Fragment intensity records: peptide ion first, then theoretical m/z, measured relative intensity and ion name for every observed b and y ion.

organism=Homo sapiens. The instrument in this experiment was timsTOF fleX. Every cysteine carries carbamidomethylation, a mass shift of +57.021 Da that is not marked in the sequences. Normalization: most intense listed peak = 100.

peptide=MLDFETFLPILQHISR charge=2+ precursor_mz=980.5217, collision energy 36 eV
<peaks>
  1076.6575,59 "y9"
  963.5734,74 "y8"
  884.3859,100 "b7"
  640.3525,94 "y5"
  512.2939,77 "y4"
</peaks>

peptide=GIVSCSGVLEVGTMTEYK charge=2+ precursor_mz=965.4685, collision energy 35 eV
<peaks>
  1491.7181,87 "b15"
  1413.6930,26 "y13"
  1170.5710,62 "y10"
  1158.5824,46 "b12"
  1101.5609,69 "b11"
  1057.4871,58 "y9"
  1002.4924,12 "b10"
  928.4445,65 "y8"
  873.4499,12 "b9"
  829.3760,100 "y7"
  772.3546,83 "y6"
  760.3658,32 "b8"
  671.3069,82 "y5"
  661.2974,44 "b7"
  604.2759,90 "b6"
  540.2664,74 "y4"
</peaks>

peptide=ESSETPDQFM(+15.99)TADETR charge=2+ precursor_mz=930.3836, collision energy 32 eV
<peaks>
  1455.5580,35 "b13"
  1427.6107,11 "y12"
  1326.5631,49 "y11"
  1114.4834,35 "y9"
  1021.4109,25 "b9"
  986.4247,37 "y8"
  874.3425,100 "b8"
  839.3564,43 "y7"
  746.2839,78 "b7"
  692.3210,60 "y6"
  591.2733,85 "y5"
  534.2042,91 "b5"
  520.2361,25 "y4"
  433.1565,50 "b4"
  405.2092,48 "y3"
</peaks>

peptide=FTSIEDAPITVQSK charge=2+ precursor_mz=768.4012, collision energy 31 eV
<peaks>
  1287.6791,51 "y12"
  1200.6471,7 "y11"
  1174.5990,14 "b11"
  1087.5630,7 "y10"
  974.4829,65 "b9"
  958.5204,70 "y9"
  843.4935,51 "y8"
  772.4564,100 "y7"
  764.3461,44 "b7"
  693.3090,17 "b6"
  675.4036,19 "y6"
  578.2820,36 "b5"
  562.3195,41 "y5"
  461.2718,53 "y4"
  449.2395,45 "b4"
  362.2034,61 "y3"
  336.1554,29 "b3"
  249.1234,23 "b2"
  234.1448,66 "y2"
</peaks>

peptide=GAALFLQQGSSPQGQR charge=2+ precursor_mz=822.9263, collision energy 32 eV
<peaks>
  1285.6536,43 "b13"
  1185.5970,57 "y11"
  1072.5131,61 "y10"
  1060.5422,28 "b11"
  973.5101,68 "b10"
  944.4544,49 "y9"
  886.4781,54 "b9"
  829.4567,58 "b8"
  816.3959,47 "y8"
  759.3744,46 "y7"
  701.3981,75 "b7"
  672.3423,56 "y6"
  585.3104,100 "y5"
  573.3395,37 "b6"
  488.2576,47 "y4"
  460.2554,40 "b5"
  360.1990,27 "y3"
  303.1775,35 "y2"
</peaks>

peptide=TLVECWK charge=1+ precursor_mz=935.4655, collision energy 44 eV
<peaks>
  789.3600,82 "b6"
  721.3338,81 "y5"
  622.2654,100 "y4"
  603.2807,11 "b5"
  493.2228,72 "y3"
  443.2500,70 "b4"
</peaks>

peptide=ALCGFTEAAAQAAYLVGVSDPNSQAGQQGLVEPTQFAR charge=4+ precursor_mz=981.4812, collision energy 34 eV
<peaks>
  1425.6467,21 "b14"
  1331.1670,75 "y25(2+)"
  1262.5834,45 "b13"
  1249.6354,76 "y24(2+)"
  1245.6586,20 "y11"
  1193.0933,37 "y23(2+)"
  1191.5463,8 "b12"
  1143.5591,100 "y22(2+)"
  1120.5092,17 "b11"
  1117.6000,21 "y10"
  1115.0483,82 "y21(2+)"
  1065.5142,89 "y20(2+)"
  1060.5786,47 "y9"
  1021.9982,58 "y19(2+)"
  992.4506,53 "b10"
  964.4847,58 "y18(2+)"
  947.4945,22 "y8"
  921.4135,22 "b9"
  850.3763,33 "b8"
  848.4261,33 "y7"
  779.3392,25 "b7"
  751.3915,74 "y14(2+)"
  719.3835,72 "y6"
  715.8730,67 "y13(2+)"
  650.2966,40 "b6"
  622.3307,48 "y5"
  549.2490,67 "b5"
  474.2509,55 "y8(2+)"
  393.2245,100 "y3"
</peaks>

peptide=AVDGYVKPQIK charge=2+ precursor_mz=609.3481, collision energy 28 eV
<peaks>
  1146.6517,70 "y10"
  1071.5834,58 "b10"
  1047.5834,15 "y9"
  875.5349,46 "y7"
  712.4716,75 "y6"
  613.4032,63 "y5"
  605.2930,68 "b6"
  506.2245,62 "b5"
  485.3082,100 "y4"
</peaks>

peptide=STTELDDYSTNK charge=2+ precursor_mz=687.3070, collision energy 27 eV
<peaks>
  955.4367,53 "y8"
  842.3527,72 "y7"
  727.3257,85 "y6"
  647.2883,99 "b6"
  612.2988,100 "y5"
  532.2613,92 "b5"
  419.1772,92 "b4"
  290.1347,95 "b3"
</peaks>

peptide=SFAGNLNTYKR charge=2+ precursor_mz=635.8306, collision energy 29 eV
<peaks>
  1036.5535,67 "y9"
  965.5163,33 "y8"
  908.4948,27 "y7"
  805.3839,36 "b8"
  794.4519,27 "y6"
  704.3362,37 "b7"
  681.3679,100 "y5"
  306.1448,60 "b3"
  235.1077,89 "b2"
</peaks>

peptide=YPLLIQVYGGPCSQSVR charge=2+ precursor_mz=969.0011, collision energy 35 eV
<peaks>
  1576.7828,26 "b14"
  1337.6267,25 "y12"
  1209.5681,57 "y11"
  1110.4996,11 "y10"
  990.5659,58 "b8"
  947.4363,100 "y9"
  827.5026,90 "b7"
  728.4341,33 "b6"
  600.3755,52 "b5"
  487.2915,38 "b4"
  361.2194,79 "y3"
</peaks>

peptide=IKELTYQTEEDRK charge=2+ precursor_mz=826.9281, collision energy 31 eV
<peaks>
  1411.6699,59 "y11"
  1282.6273,65 "y10"
  1068.4956,33 "y8"
  876.4825,53 "b7"
  777.3737,100 "y6"
  547.2834,96 "y4"
  484.3130,41 "b4"
  418.2408,64 "y3"
  371.2289,81 "b3"
</peaks>

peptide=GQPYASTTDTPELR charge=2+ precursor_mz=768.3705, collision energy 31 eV
<peaks>
  1361.6219,6 "b13"
  1350.6536,61 "y12"
  1253.6008,6 "y11"
  1090.5375,38 "y10"
  1022.4425,40 "b10"
  1019.5004,40 "y9"
  932.4683,56 "y8"
  921.3948,38 "b9"
  831.4207,46 "y7"
  806.3679,36 "b8"
  730.3730,34 "y6"
  705.3203,18 "b7"
  615.3461,100 "y5"
  604.2726,35 "b6"
  517.2405,31 "b5"
  514.2984,51 "y4"
  446.2034,50 "b4"
</peaks>